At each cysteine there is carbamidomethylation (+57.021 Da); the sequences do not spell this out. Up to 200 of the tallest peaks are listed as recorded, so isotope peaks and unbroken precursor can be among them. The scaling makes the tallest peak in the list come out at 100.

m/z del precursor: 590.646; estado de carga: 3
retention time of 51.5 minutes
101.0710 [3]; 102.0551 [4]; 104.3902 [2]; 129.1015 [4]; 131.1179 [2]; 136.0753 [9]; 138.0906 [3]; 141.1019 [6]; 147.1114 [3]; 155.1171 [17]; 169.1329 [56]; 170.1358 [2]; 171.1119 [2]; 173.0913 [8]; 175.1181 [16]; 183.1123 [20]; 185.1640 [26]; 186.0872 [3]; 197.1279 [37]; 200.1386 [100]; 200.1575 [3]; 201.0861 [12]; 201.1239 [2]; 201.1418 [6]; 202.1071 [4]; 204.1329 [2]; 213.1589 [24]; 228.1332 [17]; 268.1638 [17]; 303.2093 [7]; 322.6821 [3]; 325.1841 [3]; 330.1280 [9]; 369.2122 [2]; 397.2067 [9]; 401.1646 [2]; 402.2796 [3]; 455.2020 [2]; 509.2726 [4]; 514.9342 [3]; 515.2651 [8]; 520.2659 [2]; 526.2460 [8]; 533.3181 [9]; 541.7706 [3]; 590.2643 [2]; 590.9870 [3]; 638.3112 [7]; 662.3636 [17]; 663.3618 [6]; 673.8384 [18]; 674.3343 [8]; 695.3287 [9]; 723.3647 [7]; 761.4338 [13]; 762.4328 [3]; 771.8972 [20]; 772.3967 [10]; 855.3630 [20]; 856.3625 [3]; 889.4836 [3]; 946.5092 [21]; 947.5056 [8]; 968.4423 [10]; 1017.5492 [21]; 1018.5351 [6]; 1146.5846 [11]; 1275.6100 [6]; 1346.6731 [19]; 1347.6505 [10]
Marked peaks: 175.1181 [y1], 303.2093 [y2], 402.2796 [y3], 533.3181 [y4], 662.3636 [y5], 761.4338 [y6], 889.4836 [y7], 946.5092 [y8], 1017.5492 [y9], 509.2726 [y9^2], 1146.5846 [y10], 1275.6100 [y11], 638.3112 [y11^2], 1346.6731 [y12], 673.8384 [y12^2], 723.3647 [y13^2], 771.8972 [y14^2], 514.9342 [y14^3], 228.1332 [b2], 325.1841 [b3], 322.6821 [y5-H2O^2], 200.1386 [a2], 169.1329 [int. PV-CO], 171.1119 [int. VA], 173.0913 [int. AE-CO], 186.0872 [int. GQ], 197.1279 [int. PV], 201.0861 [int. AE], 268.1638 [int. PVA], 330.1280 [int. AEQ[+0.9840]], 397.2067 [int. PVAE], 401.1646 [int. AEQ[+0.9840]A], 526.2460 [int. PVAEQ[+0.9840]], 101.0710 [immonium Q], 102.0551 [immonium E], 170.1358 [int. PV-CO isotope], 663.3618 [y5 isotope], 674.3343 [y12^2 isotope], 762.4328 [y6 isotope], 772.3967 [y14^2 isotope], 947.5056 [y8 isotope]
Proposed peptides: {"NLPVAEQ[+0.9840]AGQVEMVKR": "99%"}
Explained intensity: 71%
Backbone bonds with an ion: 14 of 15

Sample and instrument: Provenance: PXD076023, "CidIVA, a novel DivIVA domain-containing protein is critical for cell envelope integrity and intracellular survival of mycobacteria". Proteins were subjected to digestion with trypsin. Acquired on orbitrap with HCD.